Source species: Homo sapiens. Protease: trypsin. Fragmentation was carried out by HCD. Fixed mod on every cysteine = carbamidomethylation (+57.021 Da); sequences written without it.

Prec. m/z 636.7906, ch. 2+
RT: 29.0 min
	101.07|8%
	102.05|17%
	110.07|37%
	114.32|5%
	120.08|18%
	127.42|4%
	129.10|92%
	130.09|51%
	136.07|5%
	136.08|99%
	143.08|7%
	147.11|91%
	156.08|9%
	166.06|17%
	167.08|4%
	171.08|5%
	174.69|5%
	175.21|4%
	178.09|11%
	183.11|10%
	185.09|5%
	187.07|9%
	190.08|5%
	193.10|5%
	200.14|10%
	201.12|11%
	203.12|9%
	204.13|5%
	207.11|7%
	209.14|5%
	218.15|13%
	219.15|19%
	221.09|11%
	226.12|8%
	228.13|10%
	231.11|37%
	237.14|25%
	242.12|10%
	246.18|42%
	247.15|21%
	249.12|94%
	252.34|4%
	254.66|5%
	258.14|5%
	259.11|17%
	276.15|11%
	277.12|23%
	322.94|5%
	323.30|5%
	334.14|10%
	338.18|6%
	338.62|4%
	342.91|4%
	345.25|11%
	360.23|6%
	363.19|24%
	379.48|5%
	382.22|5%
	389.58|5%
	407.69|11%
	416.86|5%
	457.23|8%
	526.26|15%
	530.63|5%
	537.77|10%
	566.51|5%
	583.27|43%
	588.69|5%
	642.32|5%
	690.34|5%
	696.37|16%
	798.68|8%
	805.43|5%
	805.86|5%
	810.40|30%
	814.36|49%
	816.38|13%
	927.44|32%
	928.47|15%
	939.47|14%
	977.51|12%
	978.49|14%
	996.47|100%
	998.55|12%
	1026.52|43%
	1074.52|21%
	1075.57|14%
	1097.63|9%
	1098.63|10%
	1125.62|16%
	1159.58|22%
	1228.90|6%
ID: (+42.01)-AYGENIGYSEK [near certain]
Chemical formula: C56H81N13O21; Mass error: -0.3 ppm; Intensity explained: 44%; From protein: Sodium/potassium-transporting ATPase subunit beta-1 (ATP1B1, P05026); Position in protein: 278-288; Taxon: Homo sapiens; Measured neutral mass: 1271.567 Da
Peak assignments:
m/z 147.11: y1
m/z 276.15: y2
m/z 363.19: y3
m/z 583.27: y5
m/z 810.40: y7
m/z 996.47: y9
m/z 277.12: b2
m/z 334.14: b3
m/z 129.10: y1-H2O
m/z 130.09: y1-NH3
m/z 258.14: y2-H2O
m/z 259.11: b2-H2O
m/z 249.12: a2
m/z 102.05: immonium E
m/z 136.08: immonium Y